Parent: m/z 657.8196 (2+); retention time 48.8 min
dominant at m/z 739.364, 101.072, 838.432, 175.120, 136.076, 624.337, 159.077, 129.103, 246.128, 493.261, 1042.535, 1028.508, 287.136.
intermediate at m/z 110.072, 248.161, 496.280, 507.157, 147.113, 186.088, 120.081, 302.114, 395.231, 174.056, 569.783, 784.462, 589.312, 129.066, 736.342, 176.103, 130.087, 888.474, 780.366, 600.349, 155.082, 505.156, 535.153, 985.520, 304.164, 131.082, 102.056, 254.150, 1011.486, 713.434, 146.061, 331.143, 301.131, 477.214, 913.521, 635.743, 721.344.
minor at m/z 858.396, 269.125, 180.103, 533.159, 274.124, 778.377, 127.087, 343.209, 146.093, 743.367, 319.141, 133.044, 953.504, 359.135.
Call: TGQW[Trp->Kynurenin]VDGATFTK
Certainty: fairly confident
Competing matches: none
Modified residues: oxidation to kynurenine on W4
Elemental formula: C58H87N15O20
Calculated mass: 1313.6252 Da
Bonds covered: 9 of 11
Protein match: C-type lectin domain family 2 member B (CLEC2B, Q92478)
Position in protein: 102-113
Observed mass: 1313.625 Da
Labelled peaks:
| m/z | ion |
|---|---|
| 101.072 | immonium Q |
| 120.081 | immonium F |
| 129.103 | y1-H2O+ |
| 130.087 | y1-NH3+ |
| 131.082 | a2+ |
| 147.113 | y1+ |
| 159.077 | b2+ |
| 248.161 | y2+ |
| 269.125 | b3-H2O+ |
| 287.136 | b3+ |
| 395.231 | y3+ |
| 477.214 | b4+ |
| 496.280 | y4+ |
| 569.783 | y10-H2O++ |
| 624.337 | y6+ |
| 739.364 | y7+ |
| 838.432 | y8+ |
| 1011.486 | y9-NH3+ |
| 1028.508 | y9+ |

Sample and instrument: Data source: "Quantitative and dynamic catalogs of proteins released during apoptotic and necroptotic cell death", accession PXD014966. The sample under study is from Homo sapiens. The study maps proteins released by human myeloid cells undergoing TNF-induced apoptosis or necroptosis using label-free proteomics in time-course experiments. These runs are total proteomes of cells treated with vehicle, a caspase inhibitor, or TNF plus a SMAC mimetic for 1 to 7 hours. The sample: time: 3 h; method: label-free. Proteolysis was carried out with trypsin. Spectra were acquired by HCD fragmentation.